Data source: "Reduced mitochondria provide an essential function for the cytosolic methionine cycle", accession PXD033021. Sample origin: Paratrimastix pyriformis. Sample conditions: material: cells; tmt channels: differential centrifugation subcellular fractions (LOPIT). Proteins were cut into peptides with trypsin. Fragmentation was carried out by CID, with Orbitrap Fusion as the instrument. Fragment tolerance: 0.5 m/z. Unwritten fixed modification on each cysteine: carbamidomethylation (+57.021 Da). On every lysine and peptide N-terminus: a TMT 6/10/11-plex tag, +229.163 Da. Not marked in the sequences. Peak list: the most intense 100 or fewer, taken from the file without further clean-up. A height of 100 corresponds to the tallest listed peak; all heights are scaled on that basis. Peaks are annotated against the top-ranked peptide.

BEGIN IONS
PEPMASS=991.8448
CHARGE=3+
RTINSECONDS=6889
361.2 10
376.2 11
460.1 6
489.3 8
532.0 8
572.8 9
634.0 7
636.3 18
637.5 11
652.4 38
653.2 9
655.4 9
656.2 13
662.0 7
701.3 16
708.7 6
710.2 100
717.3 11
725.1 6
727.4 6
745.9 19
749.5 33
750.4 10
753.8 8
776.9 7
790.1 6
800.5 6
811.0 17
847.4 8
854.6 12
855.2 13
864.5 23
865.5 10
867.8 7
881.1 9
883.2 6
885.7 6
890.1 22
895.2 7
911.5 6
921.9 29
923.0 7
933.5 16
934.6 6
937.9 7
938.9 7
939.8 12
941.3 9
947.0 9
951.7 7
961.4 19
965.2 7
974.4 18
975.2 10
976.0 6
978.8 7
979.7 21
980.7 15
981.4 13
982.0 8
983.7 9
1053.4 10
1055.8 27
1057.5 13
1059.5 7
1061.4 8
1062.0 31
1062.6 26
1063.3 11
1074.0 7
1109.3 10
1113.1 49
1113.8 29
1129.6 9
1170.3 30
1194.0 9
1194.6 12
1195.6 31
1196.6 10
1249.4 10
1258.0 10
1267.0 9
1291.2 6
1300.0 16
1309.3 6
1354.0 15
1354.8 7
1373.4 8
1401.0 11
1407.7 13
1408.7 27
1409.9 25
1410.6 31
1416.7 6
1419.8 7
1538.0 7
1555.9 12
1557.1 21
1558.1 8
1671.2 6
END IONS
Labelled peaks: [(361.2, "b_1"), (376.2, "y_1"), (489.3, "y_2"), (634.0, "y_9++"), (636.3, "y_3"), (652.4, "b_7++"), (710.2, "b_8++"), (717.3, "b_4"), (749.5, "y_4"), (750.4, "y_4 13C"), (811.0, "b_10++"), (854.6, "b_11++"), (864.5, "y_5"), (865.5, "y_5 13C"), (881.1, "b_12-H2O++"), (890.1, "b_12++"), (933.5, "b_13++"), (1055.8, "b_15++"), (1113.1, "b_16++"), (1194.0, "y_17++"), (1195.6, "y_8"), (1196.6, "y_8 13C"), (1258.0, "y_18++"), (1300.0, "b_19++")]
Peptide: MVQENKDDAMSASEDDIFLK
Confidence: confident
Modifications: only the fixed ones | Chemical formula: C119[13C]12H212N27[15N]3O43S2 | Calculated monoisotopic mass: 2972.5080 Da | Precursor mass error: +1.5 ppm | Cleavages seen: 15 of 19 | Taxon: Paratrimastix pyriformis | Observed mass: 2972.513 Da | Stretches of unproven order: N5-D7, A9-M10, E14-D15